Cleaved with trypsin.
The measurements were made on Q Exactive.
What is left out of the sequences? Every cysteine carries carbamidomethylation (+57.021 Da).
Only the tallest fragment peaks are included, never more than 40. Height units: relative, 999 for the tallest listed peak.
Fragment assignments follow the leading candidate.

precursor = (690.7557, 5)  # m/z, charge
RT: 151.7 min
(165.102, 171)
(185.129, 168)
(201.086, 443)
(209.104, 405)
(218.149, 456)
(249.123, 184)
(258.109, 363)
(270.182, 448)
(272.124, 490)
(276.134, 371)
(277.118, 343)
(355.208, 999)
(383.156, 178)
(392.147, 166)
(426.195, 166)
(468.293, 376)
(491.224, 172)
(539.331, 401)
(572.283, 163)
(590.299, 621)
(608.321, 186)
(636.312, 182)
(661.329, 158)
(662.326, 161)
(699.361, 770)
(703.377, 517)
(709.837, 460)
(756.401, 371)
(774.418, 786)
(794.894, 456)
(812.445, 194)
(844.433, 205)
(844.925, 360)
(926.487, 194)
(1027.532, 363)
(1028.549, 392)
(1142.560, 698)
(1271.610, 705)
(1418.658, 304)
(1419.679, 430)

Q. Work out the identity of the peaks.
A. 185.129 LA internal, 201.086 EA internal, 209.104 HA internal, 218.149 y2, 249.123 FE-CO internal, 258.109 QE internal, 270.182 LVG internal, 272.124 EAA internal, 276.134 b2, 277.118 FE internal, 355.208 y3, 392.147 FED internal, 468.293 y4, 491.224 b5, 539.331 y5, 572.283 b6-H2O, 590.299 b6, 636.312 y11^2, 699.361 y6, 703.377 b7, 709.837 y12^2, 756.401 b8-H2O, 774.418 b8, 794.894 y14^2, 812.445 y7, 844.433 y15^2, 926.487 y8, 1027.532 y9, 1142.560 y10, 1271.610 y11, 1418.658 y12

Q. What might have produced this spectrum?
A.
  FQGSAVLALQEAAEAYLVGLFEDTNLCAIHAK, 0.99

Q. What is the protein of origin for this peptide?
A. Histone H3 (H3-1c, B7FR39, Phaeodactylum tricornutum), residues 85 to 116 (other genes whose proteins hold it: 1).

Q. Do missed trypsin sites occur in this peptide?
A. No missed cleavages.

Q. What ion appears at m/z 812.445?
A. m/z 812.445 represents y7, namely the last 7 residues (LCAIHAK), charge 1+.